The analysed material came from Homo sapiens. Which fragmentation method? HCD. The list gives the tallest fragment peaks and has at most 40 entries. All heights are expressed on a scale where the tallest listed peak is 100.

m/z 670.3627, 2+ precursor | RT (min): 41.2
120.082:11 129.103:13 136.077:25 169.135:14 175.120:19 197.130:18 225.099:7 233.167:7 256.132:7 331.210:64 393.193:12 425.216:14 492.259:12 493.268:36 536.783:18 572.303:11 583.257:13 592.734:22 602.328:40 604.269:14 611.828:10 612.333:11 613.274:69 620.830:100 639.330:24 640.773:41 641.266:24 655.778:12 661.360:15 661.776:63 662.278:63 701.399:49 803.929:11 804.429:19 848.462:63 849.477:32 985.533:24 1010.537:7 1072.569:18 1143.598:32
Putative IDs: {"VPASHFVGVDGVR": "99%"}
PTMs: none | Mass error: +4.8 ppm | Backbone bonds with an ion: 9 of 12
Assigned peaks:
* 175.120 = y1
* 331.210 = y3
* 602.328 = y6
* 701.399 = y7
* 848.462 = y8
* 985.533 = y9
* 493.268 = y9++
* 1072.569 = y10
* 536.783 = y10++
* 1143.598 = y11
* 572.303 = y11++
* 620.830 = y12++
* 197.130 = b2
* 492.259 = b5
* 639.330 = b6
* 611.828 = y12-H2O++
* 169.135 = a2
* 661.360 = prec-H2O++
* 225.099 = internal-SH
* 256.132 = internal-PAS
* 393.193 = internal-PASH
* 120.082 = imm(F)
* 612.333 = y12-H2O++ iso1